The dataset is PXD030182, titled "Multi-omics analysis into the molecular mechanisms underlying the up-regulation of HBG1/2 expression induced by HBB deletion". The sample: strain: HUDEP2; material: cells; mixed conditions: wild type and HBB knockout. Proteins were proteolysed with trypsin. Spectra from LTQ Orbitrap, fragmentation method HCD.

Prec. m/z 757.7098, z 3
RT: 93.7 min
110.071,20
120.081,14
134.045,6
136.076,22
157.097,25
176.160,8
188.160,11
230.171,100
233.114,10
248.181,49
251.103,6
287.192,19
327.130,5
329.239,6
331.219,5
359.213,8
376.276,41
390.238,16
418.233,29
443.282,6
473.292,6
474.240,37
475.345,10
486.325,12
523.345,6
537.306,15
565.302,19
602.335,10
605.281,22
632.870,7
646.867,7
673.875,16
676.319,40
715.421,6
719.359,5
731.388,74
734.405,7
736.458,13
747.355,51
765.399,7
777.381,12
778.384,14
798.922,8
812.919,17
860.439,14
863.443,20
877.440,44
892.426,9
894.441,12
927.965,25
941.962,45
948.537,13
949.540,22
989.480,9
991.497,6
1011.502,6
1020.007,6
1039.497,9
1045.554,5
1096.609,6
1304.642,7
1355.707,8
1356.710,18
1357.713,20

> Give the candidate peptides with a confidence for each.
* (tmt)-EDMAALEK(tmt)DYEEVGVD (0.99)

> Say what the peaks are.
134.045 is y1; 136.076 is Imm-Y; 230.171 is whole tag; 233.114 is y2; 331.219 is a1; 359.213 is b1; 474.240 is b2; 602.335 is int. EK(tmt)D; 605.281 is b3; 673.875 is b8^2; 676.319 is b4; 715.421 is int. LEK(tmt)D; 719.359 is a5; 731.388 is b9^2; 747.355 is b5; 765.399 is int. EK(tmt)DY; 812.919 is b10^2; 860.439 is b6; 877.440 is b11^2; 941.962 is b12^2; 989.480 is b7; 991.497 is b13^2; 1011.502 is b14-17^2; 1020.007 is b14^2